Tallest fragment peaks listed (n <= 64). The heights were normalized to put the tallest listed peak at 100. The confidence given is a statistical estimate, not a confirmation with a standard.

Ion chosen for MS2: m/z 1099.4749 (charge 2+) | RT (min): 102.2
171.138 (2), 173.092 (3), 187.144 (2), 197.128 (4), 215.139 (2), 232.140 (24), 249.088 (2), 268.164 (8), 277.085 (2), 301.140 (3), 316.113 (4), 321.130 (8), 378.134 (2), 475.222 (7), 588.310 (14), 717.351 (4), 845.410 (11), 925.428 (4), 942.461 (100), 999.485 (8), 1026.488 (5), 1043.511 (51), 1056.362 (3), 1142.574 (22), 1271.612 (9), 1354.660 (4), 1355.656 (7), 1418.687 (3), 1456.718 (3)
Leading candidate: ITAEDC(mmts)TM(ox)EVTPGAEIQDGR (very strong, 99%)
Modifications: methylthio (MMTS) blocking on C6 and oxidation on M8 | Formula: C87H144N24O36S3 | Matched intensity: 92% | Bond coverage: 10 of 19 | From protein: Pre-mRNA 3'-end-processing factor FIP1 (FIP1L1, Q6UN15) | Residues: 211-230 | Taxon: Homo sapiens | Observed mass: 2196.935 Da
Annotation: internal-TA (173.092), a_2 (187.144), b_2-18 (197.128), b_2 (215.139), y_2 (232.140), internal-TM(ox) (249.088), b_3-18 (268.164), internal-M(ox)E (277.085), internal-AED (316.113), internal-TM(ox)E (378.134), y_4 (475.222), y_5 (588.310), y_6 (717.351), y_8 (845.410), y_9-17 (925.428), y_9 (942.461), y_10-17 (1026.488), y_10 (1043.511), b_9 (1056.362), y_11 (1142.574), y_12 (1271.612), y_13-64 (1354.660), y_13-64 isotope (1355.656)

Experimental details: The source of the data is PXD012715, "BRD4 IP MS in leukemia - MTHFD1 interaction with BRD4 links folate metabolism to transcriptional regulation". The material is from Homo sapiens. Sample conditions: material: nuclear extract of leukemia cells; extract: BRD4 immunopurification, on-bead digest. The peptides result from digestion with trypsin. Data were collected with HCD fragmentation on Q Exactive.